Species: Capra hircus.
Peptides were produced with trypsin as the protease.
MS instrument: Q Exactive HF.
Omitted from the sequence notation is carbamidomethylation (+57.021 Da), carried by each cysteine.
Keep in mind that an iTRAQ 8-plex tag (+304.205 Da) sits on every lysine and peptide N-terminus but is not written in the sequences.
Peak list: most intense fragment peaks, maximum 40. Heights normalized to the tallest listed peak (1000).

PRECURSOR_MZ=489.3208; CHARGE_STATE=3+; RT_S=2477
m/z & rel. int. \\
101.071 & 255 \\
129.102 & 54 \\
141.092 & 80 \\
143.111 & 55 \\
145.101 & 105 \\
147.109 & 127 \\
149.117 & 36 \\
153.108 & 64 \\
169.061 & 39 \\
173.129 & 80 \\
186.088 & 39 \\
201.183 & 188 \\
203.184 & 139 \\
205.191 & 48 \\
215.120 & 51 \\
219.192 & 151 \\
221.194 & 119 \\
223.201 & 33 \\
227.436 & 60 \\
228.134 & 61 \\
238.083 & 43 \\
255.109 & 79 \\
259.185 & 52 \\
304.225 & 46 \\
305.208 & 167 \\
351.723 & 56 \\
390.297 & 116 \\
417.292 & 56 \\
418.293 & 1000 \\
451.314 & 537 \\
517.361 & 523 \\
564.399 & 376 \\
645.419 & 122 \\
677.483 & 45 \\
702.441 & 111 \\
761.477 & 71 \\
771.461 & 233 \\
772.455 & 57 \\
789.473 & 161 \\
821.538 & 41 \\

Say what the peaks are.
y1 +K at 451.314, y2 +L at 564.399, y3 +I at 677.483, y5 +GS at 821.538, b1 +L at 418.293, b2 +V at 517.361, b3 +Q at 645.419, b4 +G at 702.441, b5 +S at 789.473, b5-H2O at 771.461, a1 at 390.297, a5 at 761.477, int(QG) at 186.088, int(VQ) at 228.134, Imm-Q at 101.071, tag ion at 305.208

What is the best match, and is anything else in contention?
LVQGSILK (confidence 99%)